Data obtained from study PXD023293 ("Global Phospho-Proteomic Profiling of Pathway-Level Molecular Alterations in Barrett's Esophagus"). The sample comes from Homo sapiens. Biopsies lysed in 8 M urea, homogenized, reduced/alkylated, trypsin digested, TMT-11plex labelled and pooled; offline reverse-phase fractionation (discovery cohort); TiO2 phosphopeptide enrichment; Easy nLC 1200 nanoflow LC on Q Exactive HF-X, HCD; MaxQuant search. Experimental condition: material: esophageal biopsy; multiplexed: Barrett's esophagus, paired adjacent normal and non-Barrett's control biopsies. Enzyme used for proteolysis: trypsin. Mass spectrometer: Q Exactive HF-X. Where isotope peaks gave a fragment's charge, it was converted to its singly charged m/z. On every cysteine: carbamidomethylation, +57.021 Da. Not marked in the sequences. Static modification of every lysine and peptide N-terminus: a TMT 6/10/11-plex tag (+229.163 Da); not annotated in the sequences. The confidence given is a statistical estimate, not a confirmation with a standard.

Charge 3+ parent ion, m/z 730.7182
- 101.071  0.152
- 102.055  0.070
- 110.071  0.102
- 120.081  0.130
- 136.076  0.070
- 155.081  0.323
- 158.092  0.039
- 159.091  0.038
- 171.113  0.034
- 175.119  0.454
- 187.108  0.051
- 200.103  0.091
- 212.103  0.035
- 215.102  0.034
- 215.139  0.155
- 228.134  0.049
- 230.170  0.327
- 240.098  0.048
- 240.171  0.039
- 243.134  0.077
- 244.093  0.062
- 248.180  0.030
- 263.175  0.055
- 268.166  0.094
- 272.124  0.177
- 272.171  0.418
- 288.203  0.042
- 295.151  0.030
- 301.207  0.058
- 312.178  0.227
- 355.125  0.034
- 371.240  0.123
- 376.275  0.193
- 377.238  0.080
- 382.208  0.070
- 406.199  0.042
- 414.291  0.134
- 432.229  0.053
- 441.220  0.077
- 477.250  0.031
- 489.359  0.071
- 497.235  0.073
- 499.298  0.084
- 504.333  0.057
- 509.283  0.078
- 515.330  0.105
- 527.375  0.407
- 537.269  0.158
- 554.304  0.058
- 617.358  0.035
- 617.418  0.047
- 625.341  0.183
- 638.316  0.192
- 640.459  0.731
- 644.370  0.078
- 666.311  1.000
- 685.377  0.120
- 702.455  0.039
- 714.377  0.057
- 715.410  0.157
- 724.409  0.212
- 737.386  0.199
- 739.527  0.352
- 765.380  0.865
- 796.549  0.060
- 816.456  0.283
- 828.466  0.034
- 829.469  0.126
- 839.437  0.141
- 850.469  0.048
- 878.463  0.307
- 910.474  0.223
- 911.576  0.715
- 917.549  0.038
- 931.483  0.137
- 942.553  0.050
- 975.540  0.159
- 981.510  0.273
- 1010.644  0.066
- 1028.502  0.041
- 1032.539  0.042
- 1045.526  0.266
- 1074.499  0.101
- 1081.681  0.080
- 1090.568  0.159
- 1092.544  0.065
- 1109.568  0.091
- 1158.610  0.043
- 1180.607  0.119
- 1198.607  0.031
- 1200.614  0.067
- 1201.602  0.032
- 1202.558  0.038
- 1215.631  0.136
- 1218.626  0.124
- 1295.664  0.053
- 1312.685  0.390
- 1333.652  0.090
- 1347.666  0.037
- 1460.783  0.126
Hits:
1. FCEVIPGLNDTAENLLR, very high
Calculated mass: 2189.1353 Da
Precursor error: -1.2 ppm
Cleavages seen: 15 of 16
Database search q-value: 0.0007
Observed mass: 2189.133 Da
Residues whose order the peaks leave open: N14-L15
Matched peaks:
mz,ion
666.311,b3
765.380,b4
175.119,y1
1312.685,y12
230.170,whole tag
878.463,b5
816.456,y7
1045.526,y9
737.386,a4
638.316,a3
537.269,b2
715.410,y6
931.483,y8
1215.631,y11
120.081,F immonium
515.330,y4
268.166,IPG internal
377.238,b1
644.370,y5
497.235,PGLND internal
102.055,E immonium
382.208,PGLN internal
1295.664,y12-NH3
850.469,a5
1158.610,y10
288.203,y2
1032.539,b7
1028.502,y9-NH3
158.092,y1-NH3
1198.607,y11-NH3